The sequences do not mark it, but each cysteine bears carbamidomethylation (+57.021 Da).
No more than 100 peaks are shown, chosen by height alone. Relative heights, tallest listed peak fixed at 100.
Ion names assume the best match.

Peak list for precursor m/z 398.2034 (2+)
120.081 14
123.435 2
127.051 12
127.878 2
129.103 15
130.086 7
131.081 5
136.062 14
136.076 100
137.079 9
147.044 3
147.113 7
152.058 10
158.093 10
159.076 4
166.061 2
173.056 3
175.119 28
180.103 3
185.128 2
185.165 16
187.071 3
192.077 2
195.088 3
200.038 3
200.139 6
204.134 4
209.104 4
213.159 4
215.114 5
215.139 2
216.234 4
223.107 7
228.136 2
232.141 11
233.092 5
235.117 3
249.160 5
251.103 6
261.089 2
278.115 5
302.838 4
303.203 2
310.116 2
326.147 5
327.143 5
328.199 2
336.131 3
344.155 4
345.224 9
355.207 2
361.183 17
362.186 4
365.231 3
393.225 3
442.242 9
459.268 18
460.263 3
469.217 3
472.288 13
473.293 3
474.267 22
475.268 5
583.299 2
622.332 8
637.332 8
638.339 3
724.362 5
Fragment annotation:
175.12: y1 +R
361.18: y3 +GE
474.27: y4 +L
637.33: y5 +Y
724.36: y6 +S
159.08: b2 +AS
158.09: y1-NH3
344.16: y3-NH3
131.08: a2
187.07: internal GE
223.11: internal SY-CO
233.09: internal SY-H2O
251.10: internal SY
136.08: Imm-Y
137.08: Imm-Y iso1
362.19: y3 iso1
475.27: y4 iso1
638.34: y5 iso1
Possible identities:
1. ASYLGER, near certain, 98%
Modified residues: none | Bond coverage: 5 of 6 | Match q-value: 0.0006 | Species: Proteus mirabilis | Observed mass: 794.392 Da

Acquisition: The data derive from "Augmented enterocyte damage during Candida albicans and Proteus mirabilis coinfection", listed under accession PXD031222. Species listed for the study: Candida albicans and Proteus mirabilis HI4320. Conditions of this sample: strain: HI4320; medium: KBM cell culture medium; treatment: none (unconditioned medium); time: 5 h. Enzyme: trypsin. Acquired on Q Exactive HF.